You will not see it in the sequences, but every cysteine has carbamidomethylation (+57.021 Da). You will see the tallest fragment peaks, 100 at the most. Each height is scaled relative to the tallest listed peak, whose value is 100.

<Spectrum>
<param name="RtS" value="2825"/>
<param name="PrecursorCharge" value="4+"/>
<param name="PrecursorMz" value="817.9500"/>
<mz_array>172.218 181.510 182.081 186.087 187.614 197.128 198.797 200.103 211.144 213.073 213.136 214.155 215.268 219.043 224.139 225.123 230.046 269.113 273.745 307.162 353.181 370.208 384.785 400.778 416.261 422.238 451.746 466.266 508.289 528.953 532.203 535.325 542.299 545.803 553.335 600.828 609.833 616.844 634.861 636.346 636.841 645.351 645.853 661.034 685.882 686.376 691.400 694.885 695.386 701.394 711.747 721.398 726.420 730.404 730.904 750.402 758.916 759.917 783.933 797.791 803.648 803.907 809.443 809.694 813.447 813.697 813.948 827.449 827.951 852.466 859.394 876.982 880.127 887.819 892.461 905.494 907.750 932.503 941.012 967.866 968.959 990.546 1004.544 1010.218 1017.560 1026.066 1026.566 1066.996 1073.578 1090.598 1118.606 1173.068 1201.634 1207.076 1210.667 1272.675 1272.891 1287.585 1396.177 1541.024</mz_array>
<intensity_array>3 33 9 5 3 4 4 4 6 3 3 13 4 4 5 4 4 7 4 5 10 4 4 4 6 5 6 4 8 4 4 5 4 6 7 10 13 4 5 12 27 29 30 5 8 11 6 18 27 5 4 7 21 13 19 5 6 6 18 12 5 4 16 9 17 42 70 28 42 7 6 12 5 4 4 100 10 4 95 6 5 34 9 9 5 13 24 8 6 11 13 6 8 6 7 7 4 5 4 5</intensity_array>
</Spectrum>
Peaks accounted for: y3 +QLR = 416.261, y6 +LGD = 701.394, y9(2+) +RPE = 542.299, y13(2+) = 726.420, y14(2+) +D = 783.933, y15(2+) +S = 827.449, y16(2+) +V = 876.982, y17(2+) +G = 905.494, y18(2+) +A = 941.012, y19(2+) +V = 990.546, y20(2+) +A = 1026.066, y22(2+) +GQ = 1118.606, y24(2+) +AL = 1210.667, b3 +QLQ = 370.208, b10 = 1090.598, b10(2+) = 545.803, b11(2+) +Q = 609.833, b12(2+) +A = 645.351, b13(2+) +V = 694.885, b14(2+) +A = 730.404, b15(2+) +G = 758.916, y18-17(2+) = 932.503, y20-17(2+) = 1017.560, b2-18 = 224.139, b2-17 = 225.123, b3-17 = 353.181, b4-17 = 466.266, b8-18(2+) = 451.746, b9-18(2+) = 508.289, b10-17 = 1073.578, b11-17 = 1201.634, b11-18(2+) = 600.828, b12-17 = 1272.675, b12-18(2+) = 636.346, b12-17(2+) = 636.841, b13-18(2+) = 685.882, b13-17(2+) = 686.376, b14-18(2+) = 721.398, b15-17(2+) = 750.402, a2 = 214.155, precursor-18(4+) = 813.447, precursor-17(4+) = 813.697, int GQ = 186.087, int QA = 200.103, b12(2+) isotope = 645.853, b13(2+) isotope = 695.386, b14(2+) isotope = 730.904, precursor-17(4+) isotope = 813.948, y15(2+) isotope = 827.951, y20(2+) isotope = 1026.566
Possible sequences:
#1 QLQLQTHALGQAVAGVSDALALRPELGDQLR (0.99)
Molecular formula: C141H238N44O45; Explained intensity: 74%; Cleavages seen: 15 of 30; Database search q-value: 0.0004; Precursor neutral mass: 3267.771 Da; Order not shown by the fragments: Q1-Q3, L4-H7, A8-L9, A19-L22, R23-E25, L26-D28, Q29-R31

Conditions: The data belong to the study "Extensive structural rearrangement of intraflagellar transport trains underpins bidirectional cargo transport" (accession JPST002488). The sample was obtained from Chlamydomonas reinhardtii. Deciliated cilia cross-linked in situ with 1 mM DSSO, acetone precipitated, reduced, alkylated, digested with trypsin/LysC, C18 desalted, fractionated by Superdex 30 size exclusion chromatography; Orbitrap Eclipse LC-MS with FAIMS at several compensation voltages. The sample: strain: CC-4422 (dhc1b-3, mt+); genotype: dhc1b-3 temperature-sensitive dynein-2 heavy chain mutant; material: cilia; treatment: 34 °C for 10 hours, in situ DSSO cross-linking; medium: Tris-acetate-phosphate (TAP); extract: DSSO cross-linked peptides, size exclusion chromatography fraction; fraction: SEC A4. The sample was digested using trypsin. Acquisition was done on Orbitrap Eclipse.